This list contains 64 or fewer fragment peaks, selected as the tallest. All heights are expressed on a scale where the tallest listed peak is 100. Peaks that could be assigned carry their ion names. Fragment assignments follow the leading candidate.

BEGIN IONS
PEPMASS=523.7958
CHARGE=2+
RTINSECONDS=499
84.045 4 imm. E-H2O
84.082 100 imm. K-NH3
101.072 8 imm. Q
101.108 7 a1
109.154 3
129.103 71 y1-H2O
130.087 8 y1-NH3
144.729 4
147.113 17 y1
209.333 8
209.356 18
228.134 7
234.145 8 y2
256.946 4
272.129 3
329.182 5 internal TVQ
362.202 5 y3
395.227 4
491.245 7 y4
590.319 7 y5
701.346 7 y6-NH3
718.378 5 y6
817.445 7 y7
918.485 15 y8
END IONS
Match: KTVQVEQSK
Match probability: 99%
Next best: nothing close
Modifications: none
Formula: C44H79N13O16
Error: +0.3 ppm
Explained intensity: 85%
Organism: Felis catus
Observed mass: 1045.577 Da
Order taken from the database: none

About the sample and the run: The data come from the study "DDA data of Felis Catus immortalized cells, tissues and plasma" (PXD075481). organism=Felis catus. Sample details: material: brain tissue; health: healthy. Digestion was done with trypsin. The mass spectrometer used was Q Exactive HF, with HCD as the fragmentation method.